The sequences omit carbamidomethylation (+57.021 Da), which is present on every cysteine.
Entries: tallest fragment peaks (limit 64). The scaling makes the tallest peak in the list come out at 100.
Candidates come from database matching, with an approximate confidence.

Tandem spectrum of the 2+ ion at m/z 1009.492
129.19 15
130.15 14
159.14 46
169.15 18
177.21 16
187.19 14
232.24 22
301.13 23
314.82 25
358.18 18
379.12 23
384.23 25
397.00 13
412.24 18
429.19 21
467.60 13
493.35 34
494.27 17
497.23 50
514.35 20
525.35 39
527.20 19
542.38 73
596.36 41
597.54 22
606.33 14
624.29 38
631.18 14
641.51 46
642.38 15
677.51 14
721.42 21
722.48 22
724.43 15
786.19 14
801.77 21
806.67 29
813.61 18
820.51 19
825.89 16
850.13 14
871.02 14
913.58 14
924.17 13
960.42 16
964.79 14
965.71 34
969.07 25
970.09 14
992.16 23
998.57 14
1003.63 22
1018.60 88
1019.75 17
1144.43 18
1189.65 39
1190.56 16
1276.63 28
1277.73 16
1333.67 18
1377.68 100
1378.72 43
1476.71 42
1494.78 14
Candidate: AGWNLVTSGNPDEALNFGR, probability 99%
Modified residues: none
Elemental formula: C88H132N26O29
Calculated mass: 2016.9654 Da
Explained intensity: 48%
Backbone bonds with an ion: 11 of 18
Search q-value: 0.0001
Protein match: LLM class flavin-dependent oxidoreductase (KEC54_17265, A0AAX3W9R9)
Observed mass: 2016.969 Da
Residues the ladder does not order: A1-G2, W3-N4, G9-N10, P11-E13, N16-F17, G18-R19
Fragment annotation: 129.19 is b2, 159.14 is immonium W, 232.24 is y2, 412.24 is b4-NH3, 429.19 is b4, 493.35 is y4, 514.35 is a5, 525.35 is b5-NH3, 542.38 is b5, 606.33 is y5, 641.51 is b6, 642.38 is b6 M+1, 677.51 is y6, 724.43 is b7-H2O, 1018.60 is y9, 1019.75 is y9 M+1, 1189.65 is y11, 1190.56 is y11 M+1, 1276.63 is y12, 1277.73 is y12 M+1, 1377.68 is y13, 1378.72 is y13 M+1, 1476.71 is y14

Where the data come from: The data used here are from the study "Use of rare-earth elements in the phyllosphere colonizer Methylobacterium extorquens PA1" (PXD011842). Organism(s): Methylorubrum extorquens PA1. Experimental condition: strain: PA1; material: bacterial cells; setting: in planta (Arabidopsis thaliana phyllosphere). The peptides come from proteins digested with trypsin. Mass spectrometer Orbitrap Fusion, fragmentation HCD. Fragments were measured at unit resolution, so match them within 0.5 m/z.